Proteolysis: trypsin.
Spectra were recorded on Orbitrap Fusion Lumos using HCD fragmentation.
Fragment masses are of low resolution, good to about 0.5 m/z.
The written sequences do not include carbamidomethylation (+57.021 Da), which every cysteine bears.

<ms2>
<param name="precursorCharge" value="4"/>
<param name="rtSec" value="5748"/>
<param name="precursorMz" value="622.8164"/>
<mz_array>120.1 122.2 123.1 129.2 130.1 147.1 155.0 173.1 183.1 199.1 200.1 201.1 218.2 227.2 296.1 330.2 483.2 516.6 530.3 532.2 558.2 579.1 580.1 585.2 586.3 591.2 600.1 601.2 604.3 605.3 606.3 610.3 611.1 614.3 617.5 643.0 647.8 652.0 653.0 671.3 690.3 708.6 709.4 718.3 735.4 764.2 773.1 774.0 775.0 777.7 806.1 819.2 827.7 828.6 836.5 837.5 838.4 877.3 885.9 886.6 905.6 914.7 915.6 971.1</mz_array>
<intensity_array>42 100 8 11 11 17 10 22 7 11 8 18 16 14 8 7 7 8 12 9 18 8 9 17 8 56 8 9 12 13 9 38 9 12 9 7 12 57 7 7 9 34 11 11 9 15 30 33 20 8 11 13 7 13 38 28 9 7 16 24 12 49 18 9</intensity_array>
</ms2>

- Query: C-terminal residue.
  Lysine (K).

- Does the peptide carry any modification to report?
  No.

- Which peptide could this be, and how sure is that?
  1) EALFSLGPEELGSLEDKDKPDAK - 99%

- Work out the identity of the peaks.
  F immonium at 120.1, y1-18 at 129.2, y1-17 at 130.1, y1 at 147.1, a2 at 173.1, b2-18 at 183.1, b2 at 201.1, y2 at 218.2, b3-18 at 296.1, b5-18 at 530.3, y5 at 558.2, y16^3 at 591.2, y17^3 at 610.3, y12-18^2 at 643.0, y18^3 at 647.8, y12^2 at 652.0, y13^2 at 708.6, b7 at 718.3, y14^2 at 773.1, y16^2 at 885.9, y17^2 at 914.7, y18^2 at 971.1